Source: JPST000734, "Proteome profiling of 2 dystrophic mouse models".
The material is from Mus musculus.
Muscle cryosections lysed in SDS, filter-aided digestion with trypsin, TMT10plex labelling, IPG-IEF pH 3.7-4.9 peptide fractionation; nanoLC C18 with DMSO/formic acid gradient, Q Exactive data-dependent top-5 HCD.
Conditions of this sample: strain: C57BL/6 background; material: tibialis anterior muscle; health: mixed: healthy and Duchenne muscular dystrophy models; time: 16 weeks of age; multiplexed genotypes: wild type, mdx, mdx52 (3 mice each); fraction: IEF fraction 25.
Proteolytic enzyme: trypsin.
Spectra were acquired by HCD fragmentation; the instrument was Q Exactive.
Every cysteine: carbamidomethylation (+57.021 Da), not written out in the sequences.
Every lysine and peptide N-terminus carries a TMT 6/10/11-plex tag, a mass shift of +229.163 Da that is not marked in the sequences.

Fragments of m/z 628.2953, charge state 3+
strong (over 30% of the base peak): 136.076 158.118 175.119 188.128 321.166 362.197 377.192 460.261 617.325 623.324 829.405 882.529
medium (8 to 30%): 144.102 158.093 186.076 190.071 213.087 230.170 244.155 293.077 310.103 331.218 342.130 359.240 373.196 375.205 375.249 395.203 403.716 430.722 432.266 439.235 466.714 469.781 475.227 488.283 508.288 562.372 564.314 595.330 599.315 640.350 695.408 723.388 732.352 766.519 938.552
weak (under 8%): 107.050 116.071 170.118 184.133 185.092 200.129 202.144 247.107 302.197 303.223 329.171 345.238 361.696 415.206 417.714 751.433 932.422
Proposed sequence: GTEYMQDPDEEALR - very likely
Modifications: only the fixed ones
Bonds covered: 6 of 13
Specificity: one end was not made by the enzyme
Order not shown by the fragments: G1-D7, A12-L13
Peak annotations: 175.119 is y1, 359.240 is y3, 488.283 is y4, 617.325 is y5, 732.352 is y6, 829.405 is y7, 415.206 is y7^2+, 158.093 is y1-17, 599.315 is y5-18, 342.130 is internal PDE, 136.076 is Imm-Y, 230.170 is whole tag